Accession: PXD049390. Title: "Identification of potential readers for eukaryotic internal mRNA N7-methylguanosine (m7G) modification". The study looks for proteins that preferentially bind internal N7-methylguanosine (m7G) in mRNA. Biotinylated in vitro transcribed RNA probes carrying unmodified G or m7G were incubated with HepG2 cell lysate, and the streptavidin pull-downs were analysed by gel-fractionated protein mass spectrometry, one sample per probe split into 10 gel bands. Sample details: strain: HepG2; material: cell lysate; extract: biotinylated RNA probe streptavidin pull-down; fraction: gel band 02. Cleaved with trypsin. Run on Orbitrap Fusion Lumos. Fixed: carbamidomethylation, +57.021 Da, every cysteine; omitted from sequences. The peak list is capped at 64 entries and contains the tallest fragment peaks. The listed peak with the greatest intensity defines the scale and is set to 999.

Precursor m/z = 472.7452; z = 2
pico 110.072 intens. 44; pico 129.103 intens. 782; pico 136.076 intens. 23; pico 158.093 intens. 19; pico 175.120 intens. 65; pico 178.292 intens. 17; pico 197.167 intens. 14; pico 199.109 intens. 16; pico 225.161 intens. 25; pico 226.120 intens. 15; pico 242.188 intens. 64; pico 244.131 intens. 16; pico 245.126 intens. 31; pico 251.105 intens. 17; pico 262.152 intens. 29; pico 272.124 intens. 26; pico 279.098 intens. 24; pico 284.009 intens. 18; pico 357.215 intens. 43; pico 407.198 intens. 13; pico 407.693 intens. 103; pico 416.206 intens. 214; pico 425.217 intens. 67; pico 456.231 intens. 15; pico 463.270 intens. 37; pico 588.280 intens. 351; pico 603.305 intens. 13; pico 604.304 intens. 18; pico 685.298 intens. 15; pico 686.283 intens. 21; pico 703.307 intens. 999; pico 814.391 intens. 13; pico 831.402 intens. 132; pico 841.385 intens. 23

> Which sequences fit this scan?
LKDYYSR (prob. 0.99)

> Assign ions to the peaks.
136.076 immonium Y; 158.093 y1-17; 175.120 y1; 225.161 b2-17; 242.188 b2; 244.131 int(KD); 245.126 y2-17; 251.105 int(YS); 262.152 y2; 279.098 int(DY); 357.215 b3; 407.693 y6-17^2+; 416.206 y6^2+; 425.217 y3; 588.280 y4; 685.298 y5-18; 686.283 y5-17; 703.307 y5; 831.402 y6

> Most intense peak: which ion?
The peak at m/z 703.307 belongs to y5, i.e. the last 5 residues (DYYSR), charge 1+.

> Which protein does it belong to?
ATP-dependent RNA helicase A (DHX9, Q08211), residues 145 to 151.